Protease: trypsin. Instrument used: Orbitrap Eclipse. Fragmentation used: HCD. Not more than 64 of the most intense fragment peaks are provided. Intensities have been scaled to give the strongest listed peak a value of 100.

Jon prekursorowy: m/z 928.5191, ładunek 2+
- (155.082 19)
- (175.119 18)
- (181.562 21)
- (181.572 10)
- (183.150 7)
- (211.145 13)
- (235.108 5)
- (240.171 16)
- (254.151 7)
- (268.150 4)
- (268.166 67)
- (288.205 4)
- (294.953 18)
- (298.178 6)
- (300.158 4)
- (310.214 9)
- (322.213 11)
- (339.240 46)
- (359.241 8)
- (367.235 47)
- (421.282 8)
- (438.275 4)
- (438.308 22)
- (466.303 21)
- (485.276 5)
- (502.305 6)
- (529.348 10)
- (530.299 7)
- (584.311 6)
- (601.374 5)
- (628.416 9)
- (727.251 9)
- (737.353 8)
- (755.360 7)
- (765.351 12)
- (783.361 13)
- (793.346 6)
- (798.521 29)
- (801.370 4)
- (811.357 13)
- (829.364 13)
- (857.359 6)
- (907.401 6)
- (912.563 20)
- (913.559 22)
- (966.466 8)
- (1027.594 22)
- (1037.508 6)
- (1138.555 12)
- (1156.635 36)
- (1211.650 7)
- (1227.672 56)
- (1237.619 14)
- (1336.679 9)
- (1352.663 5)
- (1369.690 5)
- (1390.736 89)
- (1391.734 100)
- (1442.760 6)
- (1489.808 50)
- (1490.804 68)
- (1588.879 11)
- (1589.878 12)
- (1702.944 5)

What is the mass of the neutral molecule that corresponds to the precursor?
Evaluating 2 × (m/z − 1.00728) gives 1855.024 Da.

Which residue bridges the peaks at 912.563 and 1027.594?
Difference 115.031, in line with aspartate (D) (residue mass 115.027).

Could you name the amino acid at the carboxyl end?
Residue: arginine (R).

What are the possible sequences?
  GPLVVYAEDNGIVK[+42.0106]ALR, very strong

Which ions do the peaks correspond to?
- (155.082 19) [b2]
- (175.119 18) [y1]
- (181.562 21) [unassigned]
- (181.572 10) [unassigned]
- (183.150 7) [PL-CO internal]
- (211.145 13) [PL internal]
- (235.108 5) [YA internal]
- (240.171 16) [a3]
- (254.151 7) [unassigned]
- (268.150 4) [unassigned]
- (268.166 67) [b3]
- (288.205 4) [y2]
- (294.953 18) [unassigned]
- (298.178 6) [unassigned]
- (300.158 4) [unassigned]
- (310.214 9) [PLV internal]
- (322.213 11) [unassigned]
- (339.240 46) [a4]
- (359.241 8) [y3]
- (367.235 47) [b4]
- (421.282 8) [unassigned]
- (438.275 4) [unassigned]
- (438.308 22) [a5]
- (466.303 21) [b5]
- (485.276 5) [unassigned]
- (502.305 6) [unassigned]
- (529.348 10) [y4]
- (530.299 7) [unassigned]
- (584.311 6) [unassigned]
- (601.374 5) [unassigned]
- (628.416 9) [y5]
- (727.251 9) [unassigned]
- (737.353 8) [unassigned]
- (755.360 7) [unassigned]
- (765.351 12) [unassigned]
- (783.361 13) [unassigned]
- (793.346 6) [unassigned]
- (798.521 29) [y7]
- (801.370 4) [unassigned]
- (811.357 13) [unassigned]
- (829.364 13) [unassigned]
- (857.359 6) [unassigned]
- (907.401 6) [unassigned]
- (912.563 20) [y8]
- (913.559 22) [y8 M+1]
- (966.466 8) [unassigned]
- (1027.594 22) [y9]
- (1037.508 6) [unassigned]
- (1138.555 12) [unassigned]
- (1156.635 36) [y10]
- (1211.650 7) [unassigned]
- (1227.672 56) [y11]
- (1237.619 14) [unassigned]
- (1336.679 9) [unassigned]
- (1352.663 5) [unassigned]
- (1369.690 5) [unassigned]
- (1390.736 89) [y12]
- (1391.734 100) [y12 M+1]
- (1442.760 6) [unassigned]
- (1489.808 50) [y13]
- (1490.804 68) [y13 M+1]
- (1588.879 11) [y14]
- (1589.878 12) [y14 M+1]
- (1702.944 5) [unassigned]

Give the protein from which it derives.
Large ribosomal subunit protein uL4A (RPL4A, P10664), residues 204 to 220; it is shared, with other genes numbering 1.

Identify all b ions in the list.
b2, b3, b4 and b5.